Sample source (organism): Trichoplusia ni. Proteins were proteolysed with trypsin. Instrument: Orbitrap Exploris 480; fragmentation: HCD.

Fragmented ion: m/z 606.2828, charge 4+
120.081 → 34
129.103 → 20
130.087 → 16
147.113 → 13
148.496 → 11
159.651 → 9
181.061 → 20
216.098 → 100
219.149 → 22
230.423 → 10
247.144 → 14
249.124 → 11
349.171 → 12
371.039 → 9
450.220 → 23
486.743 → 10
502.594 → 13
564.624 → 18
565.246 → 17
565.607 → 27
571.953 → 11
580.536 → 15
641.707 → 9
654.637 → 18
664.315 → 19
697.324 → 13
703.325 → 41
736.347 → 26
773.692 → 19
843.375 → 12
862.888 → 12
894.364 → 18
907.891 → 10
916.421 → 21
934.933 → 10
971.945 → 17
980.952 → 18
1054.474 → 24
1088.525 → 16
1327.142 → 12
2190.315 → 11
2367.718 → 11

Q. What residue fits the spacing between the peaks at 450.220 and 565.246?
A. Peak-to-peak difference 115.026; matches aspartate (D), residue mass 115.027.

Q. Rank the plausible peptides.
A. SQVFESTRHNVDKDDVDTSDK - firm

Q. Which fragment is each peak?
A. 147.11 -> y1, 349.17 -> y3, 450.22 -> y4, 565.25 -> y5, 664.32 -> y6, 894.36 -> y8, 916.42 -> y16²⁺, 980.95 -> y17²⁺, 1054.47 -> y18²⁺, 703.33 -> y18³⁺, 736.35 -> y19³⁺, 216.10 -> b2, 129.10 -> y1-H2O, 130.09 -> y1-NH3, 971.95 -> y17-H2O²⁺, 219.15 -> int(VF-CO), 247.14 -> int(VF), 120.08 -> immonium F

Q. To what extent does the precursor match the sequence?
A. The deviation from the calculated m/z of 606.2834 is -1.0 ppm.